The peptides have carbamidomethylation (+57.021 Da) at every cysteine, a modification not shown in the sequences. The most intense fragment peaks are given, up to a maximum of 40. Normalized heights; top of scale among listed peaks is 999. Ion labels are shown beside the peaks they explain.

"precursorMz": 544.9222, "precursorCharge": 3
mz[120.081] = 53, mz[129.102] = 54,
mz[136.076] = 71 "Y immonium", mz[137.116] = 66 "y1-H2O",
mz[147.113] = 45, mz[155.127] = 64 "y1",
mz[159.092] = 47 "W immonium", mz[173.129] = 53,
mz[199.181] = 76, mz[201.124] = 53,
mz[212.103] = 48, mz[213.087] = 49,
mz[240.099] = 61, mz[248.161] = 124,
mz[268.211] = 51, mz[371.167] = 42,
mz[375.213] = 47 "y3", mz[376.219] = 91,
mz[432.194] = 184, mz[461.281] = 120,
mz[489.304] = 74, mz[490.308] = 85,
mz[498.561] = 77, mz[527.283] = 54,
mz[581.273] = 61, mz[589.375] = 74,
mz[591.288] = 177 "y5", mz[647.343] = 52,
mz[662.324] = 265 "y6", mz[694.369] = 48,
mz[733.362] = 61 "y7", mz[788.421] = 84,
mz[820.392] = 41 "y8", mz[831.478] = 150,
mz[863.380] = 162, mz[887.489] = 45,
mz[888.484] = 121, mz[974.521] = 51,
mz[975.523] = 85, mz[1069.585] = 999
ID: WK(+8.01)PDYDSAASEYGK(+8.01)
Reliability: 0.90
Mods: a heavy SILAC label on K2 and a heavy SILAC label on K14 | Chemical formula: C61[13C]12H101N13[15N]4O25 | Mass error: +0.6 ppm | Matched intensity: 20% | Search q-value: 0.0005 | Species: Homo sapiens | Residues the ladder does not order: W1-D6, S10-E11, Y12-G13

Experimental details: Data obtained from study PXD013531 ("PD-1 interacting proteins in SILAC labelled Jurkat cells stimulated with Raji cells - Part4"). The biological source of the sample is Homo sapiens. Sample details: strain: Jurkat T cells with heavy-labelled Raji B cells; material: PD-1-OST affinity-purified complexes from cell lysate; extract: Strep-Tactin affinity purification. The peptides result from digestion with trypsin. Measured on Orbitrap Fusion Lumos. Fragments with a clear isotope pattern were recalculated as singly charged ions.